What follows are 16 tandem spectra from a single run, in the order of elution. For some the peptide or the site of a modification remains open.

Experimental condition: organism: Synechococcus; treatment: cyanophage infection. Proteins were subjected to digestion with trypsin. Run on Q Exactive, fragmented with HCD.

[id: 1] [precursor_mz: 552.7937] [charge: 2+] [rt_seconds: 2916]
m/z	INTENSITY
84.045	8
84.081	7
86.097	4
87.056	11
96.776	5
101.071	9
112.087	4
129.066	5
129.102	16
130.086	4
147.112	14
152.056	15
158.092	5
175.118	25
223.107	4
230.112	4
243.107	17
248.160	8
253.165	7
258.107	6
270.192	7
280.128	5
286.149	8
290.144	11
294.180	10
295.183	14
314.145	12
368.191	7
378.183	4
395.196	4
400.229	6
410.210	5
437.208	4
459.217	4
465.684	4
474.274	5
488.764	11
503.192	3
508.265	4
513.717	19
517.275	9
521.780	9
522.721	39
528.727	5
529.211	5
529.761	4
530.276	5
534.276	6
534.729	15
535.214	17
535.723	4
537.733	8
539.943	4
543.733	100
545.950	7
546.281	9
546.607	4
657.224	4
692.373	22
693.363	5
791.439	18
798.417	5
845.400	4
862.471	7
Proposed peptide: AGNAVC[Carbamidomethyl]K[Carbamidomethyl]VTK, 75%
Explained peaks: immonium K-NH3 at 84.081, immonium N at 87.056, a2 at 101.071, b2 at 129.066, y1-H2O at 129.102, y1-NH3 at 130.086, y1 at 147.112, b3 at 243.107, y2 at 248.160, a4 at 286.149, b4 at 314.145, y8++ at 488.764, y9-H2O++ at 508.265, y9++ at 517.275, y5 at 692.373, y6 at 791.439, y7 at 862.471

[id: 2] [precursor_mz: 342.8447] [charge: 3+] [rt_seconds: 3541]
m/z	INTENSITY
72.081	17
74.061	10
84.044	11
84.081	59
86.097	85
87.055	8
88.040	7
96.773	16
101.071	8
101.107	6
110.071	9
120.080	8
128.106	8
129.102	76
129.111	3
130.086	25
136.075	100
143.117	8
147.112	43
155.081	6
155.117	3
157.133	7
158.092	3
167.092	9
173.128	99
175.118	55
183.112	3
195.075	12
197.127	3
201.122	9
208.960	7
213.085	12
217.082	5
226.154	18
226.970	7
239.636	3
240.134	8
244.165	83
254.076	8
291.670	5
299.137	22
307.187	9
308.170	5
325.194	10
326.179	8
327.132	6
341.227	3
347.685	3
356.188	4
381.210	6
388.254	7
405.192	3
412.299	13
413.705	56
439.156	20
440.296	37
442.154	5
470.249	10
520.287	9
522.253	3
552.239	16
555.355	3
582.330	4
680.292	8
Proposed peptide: SIDEH[Carbamidomethyl]IQK, 90%
Explained peaks: y1++ at 74.061, immonium E-H2O at 84.044, immonium K-NH3 at 84.081, immonium L/I at 86.097, immonium D at 88.040, immonium Q at 101.071, immonium K at 101.107, immonium H at 110.071, y1-H2O at 129.102, y1-NH3 at 130.086, y1 at 147.112, a2 at 173.128, b2-H2O at 183.112, b2 at 201.122, y4++ at 291.670, y5++ at 356.188, y3 at 388.254, y6-NH3++ at 405.192, y6++ at 413.705, internal DEH[Carbamidomethyl] at 439.156, y7++ at 470.249, internal IDEH[Carbamidomethyl] at 552.239, y4 at 582.330

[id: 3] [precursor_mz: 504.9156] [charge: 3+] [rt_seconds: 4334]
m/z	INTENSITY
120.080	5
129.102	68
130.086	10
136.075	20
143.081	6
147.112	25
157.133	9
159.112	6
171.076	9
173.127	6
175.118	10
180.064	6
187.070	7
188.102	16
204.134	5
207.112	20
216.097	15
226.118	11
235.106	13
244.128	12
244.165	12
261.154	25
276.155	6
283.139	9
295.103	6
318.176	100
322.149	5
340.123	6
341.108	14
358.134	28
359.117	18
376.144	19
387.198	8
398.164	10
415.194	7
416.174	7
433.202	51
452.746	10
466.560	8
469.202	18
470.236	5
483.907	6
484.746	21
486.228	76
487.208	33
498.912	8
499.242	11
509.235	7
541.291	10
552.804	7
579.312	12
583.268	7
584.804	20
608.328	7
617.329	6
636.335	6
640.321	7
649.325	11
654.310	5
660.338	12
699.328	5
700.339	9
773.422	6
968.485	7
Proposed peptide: NTESLGM[Oxidation]K[Carbamidomethyl]PTAYK, 70%
Explained peaks: y1-H2O at 129.102, y1-NH3 at 130.086, immonium Y at 136.075, y1 at 147.112, a2 at 188.102, b2 at 216.097, y8-CH4SO++ at 452.746, y8++ at 484.746, prec-H2O+++ at 498.912, prec-NH3+++ at 499.242, y9++ at 541.291, y10-CH4SO++ at 552.804, y5 at 579.312, y10++ at 584.804, y11-CH4SO++ at 617.329, y11-H2O++ at 640.321, y11++ at 649.325, y8 at 968.485

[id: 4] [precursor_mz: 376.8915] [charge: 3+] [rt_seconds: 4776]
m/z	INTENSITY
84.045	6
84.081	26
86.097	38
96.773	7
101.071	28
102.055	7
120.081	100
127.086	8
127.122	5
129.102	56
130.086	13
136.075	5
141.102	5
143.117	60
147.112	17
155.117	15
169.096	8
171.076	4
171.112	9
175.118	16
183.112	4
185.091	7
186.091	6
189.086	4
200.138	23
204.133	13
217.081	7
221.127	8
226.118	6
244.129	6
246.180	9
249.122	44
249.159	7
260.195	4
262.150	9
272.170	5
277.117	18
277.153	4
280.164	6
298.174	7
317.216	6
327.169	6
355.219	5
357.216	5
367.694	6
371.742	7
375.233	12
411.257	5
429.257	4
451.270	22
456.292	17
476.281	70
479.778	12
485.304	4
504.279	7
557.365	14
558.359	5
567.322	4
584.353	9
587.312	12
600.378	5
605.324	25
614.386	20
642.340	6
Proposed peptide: AVTDK[Carbamidomethyl]PSIIK, 60%
Explained peaks: immonium K-NH3 at 84.081, immonium L/I at 86.097, y1-H2O at 129.102, y1-NH3 at 130.086, a2 at 143.117, y1 at 147.112, b2 at 171.112, y2 at 260.195, y6++ at 371.742, y7++ at 429.257, y8++ at 479.778, y5 at 557.365

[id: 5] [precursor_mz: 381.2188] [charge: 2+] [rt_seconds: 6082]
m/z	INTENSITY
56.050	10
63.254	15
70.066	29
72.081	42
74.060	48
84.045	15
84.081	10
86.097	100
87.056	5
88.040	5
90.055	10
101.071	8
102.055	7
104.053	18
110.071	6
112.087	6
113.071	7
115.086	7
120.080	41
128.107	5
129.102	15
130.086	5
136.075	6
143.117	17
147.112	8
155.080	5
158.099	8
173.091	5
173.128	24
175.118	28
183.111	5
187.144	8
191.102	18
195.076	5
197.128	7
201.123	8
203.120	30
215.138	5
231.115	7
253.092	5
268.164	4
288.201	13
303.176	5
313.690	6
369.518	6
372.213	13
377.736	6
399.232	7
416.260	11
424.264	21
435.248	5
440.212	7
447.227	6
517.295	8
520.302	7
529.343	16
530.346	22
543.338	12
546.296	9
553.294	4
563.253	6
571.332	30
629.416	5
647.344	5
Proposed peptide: RVPAFTA, 25%
Explained peaks: immonium P at 70.066, immonium V at 72.081, immonium T at 74.060, y1 at 90.055, immonium R-NH3 at 112.087, immonium F at 120.080, y2-H2O at 173.091, y2 at 191.102, internal VPA at 268.164, prec-H2O++ at 372.213, b4 at 424.264, a5 at 543.338, b5 at 571.332

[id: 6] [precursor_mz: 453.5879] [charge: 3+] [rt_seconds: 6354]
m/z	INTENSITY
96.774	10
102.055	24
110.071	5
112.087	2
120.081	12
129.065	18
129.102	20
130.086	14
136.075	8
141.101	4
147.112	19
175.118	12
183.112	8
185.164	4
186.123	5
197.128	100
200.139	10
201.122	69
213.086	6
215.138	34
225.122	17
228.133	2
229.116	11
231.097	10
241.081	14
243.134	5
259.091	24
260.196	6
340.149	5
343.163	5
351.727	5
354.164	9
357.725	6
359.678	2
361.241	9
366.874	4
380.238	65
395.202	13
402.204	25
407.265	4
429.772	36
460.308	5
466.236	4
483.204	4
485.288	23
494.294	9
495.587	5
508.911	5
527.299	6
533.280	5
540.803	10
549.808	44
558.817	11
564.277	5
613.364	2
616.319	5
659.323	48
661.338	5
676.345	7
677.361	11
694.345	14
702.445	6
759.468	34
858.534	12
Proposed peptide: EIEEVGGK[Carbamidomethyl]VTLK, 75%
Explained peaks: a1 at 102.055, y1-H2O at 129.102, y1-NH3 at 130.086, y1 at 147.112, internal VT-H2O at 183.112, internal VT at 201.122, a2 at 215.138, b2-H2O at 225.122, internal EV at 229.116, internal EE-CO at 231.097, internal EE-H2O at 241.081, b2 at 243.134, internal EE at 259.091, y2 at 260.196, y6++ at 351.727, b3-H2O at 354.164, y3 at 361.241, y7++ at 380.238, y8++ at 429.772, y4 at 460.308, b4-H2O at 483.204, y9-H2O++ at 485.288, y9++ at 494.294, y10-H2O++ at 549.808, y10++ at 558.817, y6 at 702.445, y7 at 759.468, y8 at 858.534

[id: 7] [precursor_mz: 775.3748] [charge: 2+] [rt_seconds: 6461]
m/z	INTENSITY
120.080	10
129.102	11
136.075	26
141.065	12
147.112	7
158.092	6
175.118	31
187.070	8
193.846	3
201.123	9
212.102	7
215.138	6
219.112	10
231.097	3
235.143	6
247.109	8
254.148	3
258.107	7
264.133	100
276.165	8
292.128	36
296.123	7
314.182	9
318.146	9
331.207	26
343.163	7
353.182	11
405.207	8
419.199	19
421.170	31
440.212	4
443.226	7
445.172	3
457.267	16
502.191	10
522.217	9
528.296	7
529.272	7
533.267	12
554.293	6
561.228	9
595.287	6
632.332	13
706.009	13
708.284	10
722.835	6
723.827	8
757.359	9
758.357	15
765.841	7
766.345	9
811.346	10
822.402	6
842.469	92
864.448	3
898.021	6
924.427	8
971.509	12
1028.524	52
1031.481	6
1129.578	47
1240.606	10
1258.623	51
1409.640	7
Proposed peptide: [Carbamidomethyl]-AYETGEPIVQETR, 65%
Explained peaks: immonium Y at 136.075, y1-NH3 at 158.092, y1 at 175.118, internal GE at 187.070, internal ET at 231.097, internal QE at 258.107, a2 at 264.133, y2 at 276.165, b2 at 292.128, y3 at 405.207, b3 at 421.170, b4 at 522.217, y4 at 533.267, b5-H2O at 561.228, y5 at 632.332, b6 at 708.284, y7 at 842.469, y8 at 971.509, y9 at 1028.524, y10 at 1129.578, y11-H2O at 1240.606, y11 at 1258.623

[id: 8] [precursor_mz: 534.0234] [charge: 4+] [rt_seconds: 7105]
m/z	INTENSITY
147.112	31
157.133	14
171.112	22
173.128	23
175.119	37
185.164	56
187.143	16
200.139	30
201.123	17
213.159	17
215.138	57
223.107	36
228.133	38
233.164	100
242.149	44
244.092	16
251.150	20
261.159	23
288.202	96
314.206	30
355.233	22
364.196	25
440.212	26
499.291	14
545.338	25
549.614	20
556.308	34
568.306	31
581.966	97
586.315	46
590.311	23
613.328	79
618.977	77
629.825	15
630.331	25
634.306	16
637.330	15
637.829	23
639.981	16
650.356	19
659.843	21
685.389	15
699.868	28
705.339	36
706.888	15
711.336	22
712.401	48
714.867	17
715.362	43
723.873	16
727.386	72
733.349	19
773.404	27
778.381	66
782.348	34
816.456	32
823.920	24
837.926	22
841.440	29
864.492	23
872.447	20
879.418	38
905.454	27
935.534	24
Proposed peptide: FIEPPK[Carbamidomethyl]LEDKPAESGGYAK, 20%; FIEPPKLEDK[Carbamidomethyl]PAESGGYAK, 15%
Explained peaks (best match): y1 at 147.112, y2-H2O at 200.139, y2-NH3 at 201.123, a2 at 233.164, b2 at 261.159, y9++ at 440.212, y15+++ at 549.614, y16+++ at 581.966, y15++ at 823.920, b7-H2O at 864.492, y16++ at 872.447, y9 at 879.418

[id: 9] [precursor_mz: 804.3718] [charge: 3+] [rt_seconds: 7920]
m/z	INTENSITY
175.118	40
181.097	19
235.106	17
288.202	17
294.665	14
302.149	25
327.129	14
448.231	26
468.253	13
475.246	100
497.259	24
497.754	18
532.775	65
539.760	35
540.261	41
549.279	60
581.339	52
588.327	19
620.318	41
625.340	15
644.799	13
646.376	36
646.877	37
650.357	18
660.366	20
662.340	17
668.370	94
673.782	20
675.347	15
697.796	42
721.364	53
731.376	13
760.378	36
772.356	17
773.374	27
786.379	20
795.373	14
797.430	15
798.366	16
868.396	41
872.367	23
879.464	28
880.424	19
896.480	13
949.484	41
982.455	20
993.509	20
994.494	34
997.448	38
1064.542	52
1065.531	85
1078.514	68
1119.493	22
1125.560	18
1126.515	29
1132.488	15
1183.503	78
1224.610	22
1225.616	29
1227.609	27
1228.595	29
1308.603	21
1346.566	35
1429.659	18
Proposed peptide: RPDVISPGGNAYGEEM[Oxidation]TATC[Carbamidomethyl]LR at M+1, 70%; RPDVISPGGN[Deamidated]AYGEEM[Oxidation]TATC[Carbamidomethyl]LR, 15%
Explained peaks (best match): y1 at 175.118, internal AY at 235.106, y2 at 288.202, y5-NH3++ at 302.149, y3 at 448.231, b4 at 468.253, b10++ at 497.259, b11++ at 532.775, y4 at 549.279, b5 at 581.339, y5 at 620.318, b6-H2O at 650.357, b6 at 668.370, y11++ at 673.782, y6 at 721.364, prec-NH3+++ at 798.366, y7 at 868.396, b9 at 879.464, b10 at 993.509, y8 at 997.448, b11 at 1064.542, y10 at 1183.503, b12 at 1227.609, y11 at 1346.566

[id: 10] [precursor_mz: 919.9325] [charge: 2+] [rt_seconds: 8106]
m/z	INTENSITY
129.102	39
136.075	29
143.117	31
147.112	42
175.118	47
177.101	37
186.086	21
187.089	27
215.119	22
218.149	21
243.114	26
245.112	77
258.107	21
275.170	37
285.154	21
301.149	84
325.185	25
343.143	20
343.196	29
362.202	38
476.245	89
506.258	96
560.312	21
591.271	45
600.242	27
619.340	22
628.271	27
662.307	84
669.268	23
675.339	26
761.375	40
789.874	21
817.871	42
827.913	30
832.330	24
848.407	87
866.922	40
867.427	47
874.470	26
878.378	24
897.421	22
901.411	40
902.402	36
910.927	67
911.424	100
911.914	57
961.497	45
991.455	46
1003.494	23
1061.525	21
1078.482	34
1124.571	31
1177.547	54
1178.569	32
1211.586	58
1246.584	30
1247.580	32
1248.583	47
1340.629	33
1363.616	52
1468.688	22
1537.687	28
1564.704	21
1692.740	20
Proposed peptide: unassigned

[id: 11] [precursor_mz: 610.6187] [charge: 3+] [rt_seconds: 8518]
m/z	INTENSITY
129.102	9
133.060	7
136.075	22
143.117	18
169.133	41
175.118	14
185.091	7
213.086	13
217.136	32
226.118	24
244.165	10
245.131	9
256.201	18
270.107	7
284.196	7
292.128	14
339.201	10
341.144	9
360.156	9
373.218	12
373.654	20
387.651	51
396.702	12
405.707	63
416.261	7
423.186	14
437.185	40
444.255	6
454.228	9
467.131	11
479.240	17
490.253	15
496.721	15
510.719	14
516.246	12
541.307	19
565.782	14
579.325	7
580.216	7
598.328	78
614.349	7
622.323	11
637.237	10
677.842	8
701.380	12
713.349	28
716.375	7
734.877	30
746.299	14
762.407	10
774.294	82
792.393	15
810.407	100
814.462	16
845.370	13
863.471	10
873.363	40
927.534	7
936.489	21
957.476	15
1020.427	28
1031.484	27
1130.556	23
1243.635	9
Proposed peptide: C[Pyro-carbamidomethyl]DAHLGHVFPDGPAPTR, 70%
Explained peaks: y1 at 175.118, internal PD-CO at 185.091, internal PD at 213.086, internal GPA at 226.118, internal PDG at 270.107, internal DGPA at 341.144, internal FPD at 360.156, y3 at 373.218, b7++ at 387.651, y8-H2O++ at 396.702, y8++ at 405.707, b8++ at 437.185, y4 at 444.255, b4 at 467.131, y9++ at 479.240, b9++ at 510.719, y5 at 541.307, b5 at 580.216, y6 at 598.328, b6 at 637.237, y7 at 713.349, a7 at 746.299, b7 at 774.294, y8-H2O at 792.393, y8 at 810.407, a8 at 845.370, b8 at 873.363, y9 at 957.476, b9 at 1020.427

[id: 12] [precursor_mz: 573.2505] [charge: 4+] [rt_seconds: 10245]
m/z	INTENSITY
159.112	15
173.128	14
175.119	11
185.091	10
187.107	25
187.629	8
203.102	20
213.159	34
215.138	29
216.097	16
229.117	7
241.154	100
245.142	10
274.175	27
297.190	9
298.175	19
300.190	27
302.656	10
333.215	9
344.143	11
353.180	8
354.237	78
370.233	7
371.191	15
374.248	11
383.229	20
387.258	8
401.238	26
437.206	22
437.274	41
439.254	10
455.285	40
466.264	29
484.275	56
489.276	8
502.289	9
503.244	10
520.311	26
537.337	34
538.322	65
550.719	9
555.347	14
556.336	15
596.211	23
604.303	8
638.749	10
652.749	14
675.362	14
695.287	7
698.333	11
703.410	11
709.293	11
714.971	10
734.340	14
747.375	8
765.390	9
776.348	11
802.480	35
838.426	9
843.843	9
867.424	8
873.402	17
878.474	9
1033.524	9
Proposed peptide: FSEESEAPFELIPGDDDARK + a calcium ion in place of two protons (+37.947 Da) (site open), 40%
Explained peaks: y3++ at 187.629, y4++ at 245.142, y5++ at 302.656, y3 at 374.248, y8++ at 437.206, y4 at 489.276, y5 at 604.303, y19+++ at 714.971, y7 at 776.348, y8 at 873.402

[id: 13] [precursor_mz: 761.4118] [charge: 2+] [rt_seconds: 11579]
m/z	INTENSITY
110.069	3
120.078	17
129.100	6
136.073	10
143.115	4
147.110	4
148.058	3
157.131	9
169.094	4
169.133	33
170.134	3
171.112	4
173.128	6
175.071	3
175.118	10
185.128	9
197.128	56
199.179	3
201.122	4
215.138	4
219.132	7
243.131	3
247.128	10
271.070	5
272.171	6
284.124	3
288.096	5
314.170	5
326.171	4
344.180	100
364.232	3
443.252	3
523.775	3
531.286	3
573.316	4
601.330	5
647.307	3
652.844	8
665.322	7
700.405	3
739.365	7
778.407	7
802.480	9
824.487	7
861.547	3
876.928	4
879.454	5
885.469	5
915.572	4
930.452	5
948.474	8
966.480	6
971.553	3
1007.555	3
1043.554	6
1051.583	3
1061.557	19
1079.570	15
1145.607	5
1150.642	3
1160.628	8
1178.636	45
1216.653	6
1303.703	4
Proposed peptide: LLHPELVIDDASSL, 75%
Explained peaks: immonium H at 110.069, a2 at 199.179, y2-H2O at 201.122, y2 at 219.132, b3 at 364.232, b10++ at 573.316, b7 at 802.480, b8 at 915.572, y10 at 1061.557, b10 at 1145.607, b11 at 1216.653, b12 at 1303.703

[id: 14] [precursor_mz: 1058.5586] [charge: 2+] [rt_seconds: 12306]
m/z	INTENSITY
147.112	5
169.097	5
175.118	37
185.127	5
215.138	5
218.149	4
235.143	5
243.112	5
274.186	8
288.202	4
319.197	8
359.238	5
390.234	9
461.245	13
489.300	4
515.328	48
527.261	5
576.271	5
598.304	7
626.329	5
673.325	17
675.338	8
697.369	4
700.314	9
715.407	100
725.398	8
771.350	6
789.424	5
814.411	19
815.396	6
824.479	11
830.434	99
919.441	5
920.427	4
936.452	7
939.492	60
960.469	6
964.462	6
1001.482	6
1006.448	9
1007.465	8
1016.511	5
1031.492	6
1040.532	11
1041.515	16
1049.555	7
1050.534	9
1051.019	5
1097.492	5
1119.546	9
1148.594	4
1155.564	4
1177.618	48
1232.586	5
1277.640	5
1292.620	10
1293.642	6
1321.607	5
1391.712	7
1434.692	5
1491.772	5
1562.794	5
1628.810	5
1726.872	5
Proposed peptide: no peptide assigned

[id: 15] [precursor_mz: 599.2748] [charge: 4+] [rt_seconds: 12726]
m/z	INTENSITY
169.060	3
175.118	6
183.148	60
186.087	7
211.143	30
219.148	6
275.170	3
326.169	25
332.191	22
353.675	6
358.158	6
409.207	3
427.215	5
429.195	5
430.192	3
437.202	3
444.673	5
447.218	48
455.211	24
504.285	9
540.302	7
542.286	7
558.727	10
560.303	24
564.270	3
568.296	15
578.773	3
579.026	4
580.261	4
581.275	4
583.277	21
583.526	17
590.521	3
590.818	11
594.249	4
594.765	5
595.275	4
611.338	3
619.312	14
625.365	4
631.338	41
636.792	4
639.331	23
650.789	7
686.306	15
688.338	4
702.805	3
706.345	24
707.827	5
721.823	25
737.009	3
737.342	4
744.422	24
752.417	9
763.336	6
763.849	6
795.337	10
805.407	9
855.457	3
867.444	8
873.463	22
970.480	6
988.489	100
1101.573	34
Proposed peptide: GQFISTSEIDALAAM[Oxidation]VSDSNKR, carrying a calcium ion in place of two protons (+37.947 Da) at an undetermined site, 40%
Explained peaks: b2-NH3 at 169.060, y1 at 175.118, b2 at 186.087, y6++ at 353.675, y4 at 504.285, prec-CH4SO++++ at 583.277, prec-CH4SO++++ isotope at 583.526, y5 at 619.312, y6-H2O at 688.338, y6 at 706.345, y20+++ at 737.009, y20+++ isotope at 737.342, y7 at 805.407

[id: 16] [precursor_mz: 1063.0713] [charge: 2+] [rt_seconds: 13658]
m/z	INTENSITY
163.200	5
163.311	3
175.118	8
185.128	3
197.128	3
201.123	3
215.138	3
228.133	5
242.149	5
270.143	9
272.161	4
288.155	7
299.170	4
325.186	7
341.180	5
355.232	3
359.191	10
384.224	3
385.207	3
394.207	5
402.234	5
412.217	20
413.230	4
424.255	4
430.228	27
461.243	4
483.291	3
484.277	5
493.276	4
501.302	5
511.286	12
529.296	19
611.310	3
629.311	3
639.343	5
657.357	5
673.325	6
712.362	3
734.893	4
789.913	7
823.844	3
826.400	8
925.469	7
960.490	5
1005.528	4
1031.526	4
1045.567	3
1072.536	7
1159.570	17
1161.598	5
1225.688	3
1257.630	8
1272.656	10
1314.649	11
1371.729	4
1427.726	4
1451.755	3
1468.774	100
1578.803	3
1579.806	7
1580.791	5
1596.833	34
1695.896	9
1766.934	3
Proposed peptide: SSLAAVQPVLSFVNTTTSFR, 99%
Explained peaks: y1 at 175.118, internal LA at 185.128, internal PV at 197.128, internal SL at 201.123, internal VQ at 228.133, internal AAV at 242.149, b3-H2O at 270.143, internal SLA at 272.161, b3 at 288.155, internal AVQ at 299.170, internal VQP at 325.186, b4-H2O at 341.180, internal LAAV at 355.232, b4 at 359.191, a5 at 402.234, b5-H2O at 412.217, internal VQPV at 424.255, b5 at 430.228, a6 at 501.302, b6-H2O at 511.286, b6 at 529.296, y5 at 611.310, b7-H2O at 639.343, b7 at 657.357, y6 at 712.362, y13++ at 734.893, y14-H2O++ at 789.913, y7 at 826.400, y8 at 925.469, y9 at 1072.536, y10 at 1159.570, y11 at 1272.656, y12 at 1371.729, y13-NH3 at 1451.755, y13 at 1468.774, y14-H2O at 1578.803, y14-NH3 at 1579.806, y14 at 1596.833, y15 at 1695.896, y16 at 1766.934